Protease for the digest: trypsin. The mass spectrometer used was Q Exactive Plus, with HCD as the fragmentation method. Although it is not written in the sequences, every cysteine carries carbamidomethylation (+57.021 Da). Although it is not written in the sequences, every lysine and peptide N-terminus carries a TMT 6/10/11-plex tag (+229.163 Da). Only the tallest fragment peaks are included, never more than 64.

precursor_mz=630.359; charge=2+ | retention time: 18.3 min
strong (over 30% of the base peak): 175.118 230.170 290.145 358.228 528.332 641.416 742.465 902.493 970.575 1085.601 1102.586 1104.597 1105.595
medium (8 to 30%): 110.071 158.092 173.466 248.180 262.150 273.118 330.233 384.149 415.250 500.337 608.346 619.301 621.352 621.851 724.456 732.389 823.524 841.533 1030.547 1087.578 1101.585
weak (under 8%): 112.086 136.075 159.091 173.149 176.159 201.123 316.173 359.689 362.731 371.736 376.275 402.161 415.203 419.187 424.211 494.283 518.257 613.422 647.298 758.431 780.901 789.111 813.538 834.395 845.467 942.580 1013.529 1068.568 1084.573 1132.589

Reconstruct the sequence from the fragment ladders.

Precursor at m/z 630.359 and 2+, hence neutral mass 1258.703 Da.

The y-ion series, read from the C-terminus, with a start of 19.018 (water plus a proton):
y1 175.118: +156.100 = R
y2 290.145: +115.027 = D
y3 419.187: +129.042 = E
y4 518.257: +99.070 = V
y5 619.301: +101.044 = T
y6 732.389: +113.088 = L/I
y7 845.467: +113.078 = L/I
y8 902.493: +57.026 = G
Step from the final y ion to the whole peptide (MH+): 357.22 = Q with the terminal +229.16

Stepping through the b ions from the N-terminus, beginning from a proton (1.007):
b1 358.228: +357.221 = Q with the terminal +229.16
b2 415.250: +57.022 = G
b3 528.332: +113.082 = L/I
b4 641.416: +113.084 = L/I
b5 742.465: +101.049 = T
b6 841.533: +99.068 = V
b7 970.575: +129.042 = E
b8 1085.601: +115.026 = D
Whole peptide (MH+, less water) minus the last b ion: 156.10 = R

Answer: the peptide is QGLLTVEDR, with calculated mass 1258.708 Da. The mass differences alone cannot distinguish L from I.

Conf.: 0.99
Peak labels: 112.086: imm. R-NH3 | 158.092: y1-NH3 | 175.118: y1 | 201.123: int(TV) | 230.170: tag ion | 273.118: y2-NH3 | 290.145: y2 | 330.233: a1 | 358.228: b1 | 402.161: y3-NH3 | 415.250: b2 | 419.187: y3 | 500.337: a3 | 518.257: y4 | 528.332: b3 | 613.422: a4 | 619.301: y5 | 621.352: precursor-H2O²⁺ | 621.851: precursor-NH3²⁺ | 641.416: b4 | 724.456: b5-H2O | 732.389: y6 | 742.465: b5 | 813.538: a6 | 823.524: b6-H2O | 841.533: b6 | 845.467: y7 | 902.493: y8 | 942.580: a7 | 970.575: b7 | 1068.568: b8-NH3 | 1085.601: b8